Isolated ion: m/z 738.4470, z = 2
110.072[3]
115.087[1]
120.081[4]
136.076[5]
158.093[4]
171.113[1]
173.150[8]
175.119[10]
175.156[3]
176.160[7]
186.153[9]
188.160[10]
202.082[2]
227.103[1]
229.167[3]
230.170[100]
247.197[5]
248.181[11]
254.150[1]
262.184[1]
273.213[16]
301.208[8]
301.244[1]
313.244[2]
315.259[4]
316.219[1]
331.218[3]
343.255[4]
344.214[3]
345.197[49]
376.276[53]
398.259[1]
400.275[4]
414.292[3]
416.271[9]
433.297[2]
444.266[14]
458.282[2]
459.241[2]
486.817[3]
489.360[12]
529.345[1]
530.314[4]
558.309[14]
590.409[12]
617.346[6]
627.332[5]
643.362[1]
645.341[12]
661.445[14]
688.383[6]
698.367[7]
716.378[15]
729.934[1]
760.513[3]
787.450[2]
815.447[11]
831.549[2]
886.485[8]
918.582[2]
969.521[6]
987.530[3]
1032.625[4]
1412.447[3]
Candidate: (tmt)-DVNSAVATIK(tmt) (confidence 0.99)
Chemical formula: C59[13C]8H116N14[15N]2O20 | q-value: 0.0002 | Stretches of unproven order: none
Marked peaks: 376.276 = y1, 489.360 = y2, 590.409 = y3, 661.445 = y4, 760.513 = y5, 831.549 = y6, 918.582 = y7, 1032.625 = y8, 345.197 = b1, 444.266 = b2, 558.309 = b3, 645.341 = b4, 716.378 = b5, 815.447 = b6, 886.485 = b7, 987.530 = b8, 627.332 = b4-H2O, 698.367 = b5-H2O, 969.521 = b8-H2O, 530.314 = a3, 617.346 = a4, 688.383 = a5, 787.450 = a6, 729.934 = precursor-NH3^2, 171.113 = internal-AV, 202.082 = internal-NS, 230.170 = cleaved tag

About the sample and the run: The sample material stems from Emiliania huxleyi. Proteins were digested with trypsin. Measured on Q Exactive HF (HCD).